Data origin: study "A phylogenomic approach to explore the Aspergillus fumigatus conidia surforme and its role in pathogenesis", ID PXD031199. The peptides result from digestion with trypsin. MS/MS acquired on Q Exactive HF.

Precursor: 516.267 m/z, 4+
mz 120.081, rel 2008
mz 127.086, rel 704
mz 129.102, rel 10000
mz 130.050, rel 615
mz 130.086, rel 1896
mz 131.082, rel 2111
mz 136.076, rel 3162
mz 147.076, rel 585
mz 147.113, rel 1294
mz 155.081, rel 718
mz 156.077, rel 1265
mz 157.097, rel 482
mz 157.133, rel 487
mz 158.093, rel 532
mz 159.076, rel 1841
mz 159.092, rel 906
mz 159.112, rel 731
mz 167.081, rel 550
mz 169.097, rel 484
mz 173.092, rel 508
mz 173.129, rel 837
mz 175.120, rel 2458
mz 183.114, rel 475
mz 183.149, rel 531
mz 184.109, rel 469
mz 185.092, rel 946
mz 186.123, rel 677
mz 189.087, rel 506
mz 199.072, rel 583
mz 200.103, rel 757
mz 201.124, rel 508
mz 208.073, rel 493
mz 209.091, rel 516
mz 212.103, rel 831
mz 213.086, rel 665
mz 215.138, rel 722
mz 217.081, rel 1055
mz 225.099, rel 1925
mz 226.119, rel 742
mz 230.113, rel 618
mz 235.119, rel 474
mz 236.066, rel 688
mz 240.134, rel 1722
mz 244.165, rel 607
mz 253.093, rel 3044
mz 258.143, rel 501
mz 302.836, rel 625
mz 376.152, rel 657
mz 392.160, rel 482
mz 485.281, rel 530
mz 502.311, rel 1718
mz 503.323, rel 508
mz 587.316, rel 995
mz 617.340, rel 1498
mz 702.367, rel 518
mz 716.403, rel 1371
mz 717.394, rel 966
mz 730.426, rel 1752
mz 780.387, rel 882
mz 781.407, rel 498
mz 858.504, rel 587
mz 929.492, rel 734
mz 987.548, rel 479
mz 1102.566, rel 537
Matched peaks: a2 at 131.082, y1-NH3 at 158.093, b2 at 159.076, y1 at 175.120, b3-H2O at 212.103, b3 at 230.113, y4-NH3 at 485.281, y4 at 502.311, y10^2+ at 587.316, y5 at 617.340, y6 at 730.426, y7 at 858.504, y8 at 987.548, y9 at 1102.566
Peptide matches:
#1 SAAQTTSELADEKLDKQAR, secure, 99%
PTMs: none
Molecular formula: C84H144N26O34
Share of listed intensity explained: 24%
Backbone bonds with an ion: 10 of 18
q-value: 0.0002